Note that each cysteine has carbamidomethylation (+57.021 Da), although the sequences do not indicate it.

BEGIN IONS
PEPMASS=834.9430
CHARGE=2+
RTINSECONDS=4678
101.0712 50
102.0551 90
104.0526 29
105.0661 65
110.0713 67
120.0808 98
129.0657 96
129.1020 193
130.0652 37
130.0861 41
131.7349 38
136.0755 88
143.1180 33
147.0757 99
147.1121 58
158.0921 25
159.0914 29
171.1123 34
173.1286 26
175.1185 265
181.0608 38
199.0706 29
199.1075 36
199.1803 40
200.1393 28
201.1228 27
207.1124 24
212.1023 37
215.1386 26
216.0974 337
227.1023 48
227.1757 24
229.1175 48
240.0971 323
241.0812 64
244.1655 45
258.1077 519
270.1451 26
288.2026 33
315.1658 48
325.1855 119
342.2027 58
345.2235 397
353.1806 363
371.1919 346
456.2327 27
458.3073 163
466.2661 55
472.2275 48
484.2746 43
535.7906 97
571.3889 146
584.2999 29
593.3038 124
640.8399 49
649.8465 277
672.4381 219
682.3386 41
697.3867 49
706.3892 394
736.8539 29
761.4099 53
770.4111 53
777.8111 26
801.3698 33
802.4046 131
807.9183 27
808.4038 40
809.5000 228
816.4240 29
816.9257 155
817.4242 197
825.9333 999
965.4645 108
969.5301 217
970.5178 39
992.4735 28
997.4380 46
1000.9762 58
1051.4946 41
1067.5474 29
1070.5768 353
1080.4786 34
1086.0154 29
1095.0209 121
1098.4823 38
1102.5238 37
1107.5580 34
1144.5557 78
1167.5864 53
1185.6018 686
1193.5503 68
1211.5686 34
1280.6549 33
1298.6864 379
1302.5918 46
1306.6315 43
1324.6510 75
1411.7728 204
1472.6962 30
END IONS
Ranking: {"EQLLDTCHTLIGLR": "confident"}
Modifications: only the fixed ones
Chemical formula: C71H121N21O23S
Calculated monoisotopic mass: 1667.8665 Da
Precursor error: +3.0 ppm
Share of listed intensity explained: 72%
Bonds covered: 13 of 13
Neutral mass: 1667.871 Da
Order not shown by the fragments: none
Fragment annotation: y1 (175.1185), y2 (288.2026), y3 (345.2235), y4 (458.3073), y5 (571.3889), y6 (672.4381), y7 (809.5000), y8 (969.5301), y9 (1070.5768), y9^2 (535.7906), y10 (1185.6018), y10^2 (593.3038), y11 (1298.6864), y11^2 (649.8465), y12 (1411.7728), y12^2 (706.3892), y13^2 (770.4111), b2 (258.1077), b3 (371.1919), b4 (484.2746), b8 (997.4380), b9 (1098.4823), b10 (1211.5686), b11 (1324.6510), y1-NH3 (158.0921), y10-H2O (1167.5864), y10-H2O^2 (584.2999), y11-H2O^2 (640.8399), y12-H2O^2 (697.3867), y13-H2O^2 (761.4099), b2-H2O (240.0971), b2-NH3 (241.0812), b3-H2O (353.1806), b4-H2O (466.2661), b6-H2O (682.3386), b9-H2O (1080.4786), b10-H2O (1193.5503), b11-H2O (1306.6315), a1 (102.0551), prec-H2O^2 (825.9333), int. IG-CO (143.1180), int. IG (171.1123), int. LL-CO (199.1803), int. LD-CO (201.1228), int. TL (215.1386), int. LL (227.1757), int. LD (229.1175), int. LLD (342.2027), imm(Q) (101.0712), imm(H) (110.0713)

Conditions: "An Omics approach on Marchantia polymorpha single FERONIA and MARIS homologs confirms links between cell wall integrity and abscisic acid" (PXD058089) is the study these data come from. The sample was sourced from Marchantia polymorpha. The sample was digested using trypsin. Recorded with HCD fragmentation (instrument: Q Exactive Plus).